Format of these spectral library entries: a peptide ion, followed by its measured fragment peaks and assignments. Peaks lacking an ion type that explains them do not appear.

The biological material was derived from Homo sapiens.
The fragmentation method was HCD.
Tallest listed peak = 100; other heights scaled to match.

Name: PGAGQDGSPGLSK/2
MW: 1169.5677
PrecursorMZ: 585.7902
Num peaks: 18
127.09 9 a2
129.10 43 y1-H2O
130.09 10 y1-NH3
147.11 17 y1
155.08 92 b2
186.09 9 int GQ
216.13 16 y2-H2O
226.12 44 b3
234.14 67 y2
283.14 20 b4
411.20 22 b5
473.24 13 y10(2+)
501.30 100 y5
526.23 58 b6
645.36 60 y7
652.27 13 b8-H2O
760.38 53 y8
1073.52 52 y12
Match confidence: firm